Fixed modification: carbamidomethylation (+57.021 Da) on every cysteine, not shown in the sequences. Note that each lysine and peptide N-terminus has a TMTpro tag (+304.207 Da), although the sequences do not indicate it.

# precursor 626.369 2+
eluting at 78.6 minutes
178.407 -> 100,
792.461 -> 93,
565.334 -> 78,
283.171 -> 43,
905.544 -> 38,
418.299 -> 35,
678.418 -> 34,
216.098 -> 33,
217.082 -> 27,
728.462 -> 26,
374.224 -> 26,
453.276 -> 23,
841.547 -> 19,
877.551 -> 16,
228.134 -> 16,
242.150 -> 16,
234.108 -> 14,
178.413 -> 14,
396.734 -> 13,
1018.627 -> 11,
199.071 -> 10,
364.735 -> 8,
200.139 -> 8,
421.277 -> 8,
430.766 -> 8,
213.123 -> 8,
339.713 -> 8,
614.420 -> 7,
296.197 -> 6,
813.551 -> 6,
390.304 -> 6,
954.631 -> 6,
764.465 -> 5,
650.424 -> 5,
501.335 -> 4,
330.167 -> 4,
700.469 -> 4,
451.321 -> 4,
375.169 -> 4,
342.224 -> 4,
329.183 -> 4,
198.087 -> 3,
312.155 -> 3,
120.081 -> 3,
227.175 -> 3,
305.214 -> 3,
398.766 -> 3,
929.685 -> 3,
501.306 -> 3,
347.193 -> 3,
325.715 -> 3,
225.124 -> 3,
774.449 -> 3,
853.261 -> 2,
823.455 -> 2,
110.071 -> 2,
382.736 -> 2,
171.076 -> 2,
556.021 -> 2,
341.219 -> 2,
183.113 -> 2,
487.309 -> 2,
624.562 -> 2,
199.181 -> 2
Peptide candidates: {"IM[Oxidation]INILQS": 0.99}
PTMs: oxidation on M2 | Elemental formula: C49[13C]7H99N11[15N]2O16S | Intensity explained: 61% | Bond coverage: 6 of 7 | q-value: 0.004 | Species: Homo sapiens
Labelled peaks:
178.407 -> 100 = ?,
792.461 -> 93 = b4,
565.334 -> 78 = b2,
283.171 -> 43 = ?,
905.544 -> 38 = b5,
418.299 -> 35 = b1,
678.418 -> 34 = b3,
216.098 -> 33 = y2-H2O,
217.082 -> 27 = y2-NH3,
728.462 -> 26 = b4-CH4SO,
374.224 -> 26 = ?,
453.276 -> 23 = ?,
841.547 -> 19 = b5-CH4SO,
877.551 -> 16 = a5,
228.134 -> 16 = int. IN,
242.150 -> 16 = int. LQ,
234.108 -> 14 = y2,
178.413 -> 14 = ?,
396.734 -> 13 = ?,
1018.627 -> 11 = b6,
199.071 -> 10 = ?,
364.735 -> 8 = ?,
200.139 -> 8 = int. IN-CO,
421.277 -> 8 = ?,
430.766 -> 8 = ?,
213.123 -> 8 = ?,
339.713 -> 8 = ?,
614.420 -> 7 = b3-CH4SO,
296.197 -> 6 = ?,
813.551 -> 6 = ?,
390.304 -> 6 = a1,
954.631 -> 6 = b6-CH4SO,
764.465 -> 5 = a4,
650.424 -> 5 = a3,
501.335 -> 4 = b2-CH4SO,
330.167 -> 4 = y3-NH3,
700.469 -> 4 = ?,
451.321 -> 4 = ?,
375.169 -> 4 = int. M[Oxidation]IN,
342.224 -> 4 = ?,
329.183 -> 4 = y3-H2O,
198.087 -> 3 = ?,
312.155 -> 3 = ?,
120.081 -> 3 = ?,
227.175 -> 3 = int. IL,
305.214 -> 3 = tag ion,
398.766 -> 3 = ?,
929.685 -> 3 = ?,
501.306 -> 3 = ?,
347.193 -> 3 = y3,
325.715 -> 3 = ?,
225.124 -> 3 = ?,
774.449 -> 3 = b4-H2O,
853.261 -> 2 = ?,
823.455 -> 2 = ?,
110.071 -> 2 = ?,
382.736 -> 2 = ?,
171.076 -> 2 = ?,
556.021 -> 2 = ?,
341.219 -> 2 = int. INI,
183.113 -> 2 = ?,
487.309 -> 2 = ?,
624.562 -> 2 = ?,
199.181 -> 2 = int. IL-CO

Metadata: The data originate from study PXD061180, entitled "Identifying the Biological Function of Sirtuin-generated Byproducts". Organism(s): Homo sapiens. Sample conditions: strain: HCT116; material: cell lysate; extract: soluble fraction after 48-58 °C heat gradient; multiplexed treatments: water control, O-acetyl-ADP-ribose, ADP-ribose, nicotinamide, NAD, AMP (1 mM each). Peptides were produced with trypsin as the protease. Instrument: Orbitrap Fusion Lumos; fragmentation: HCD.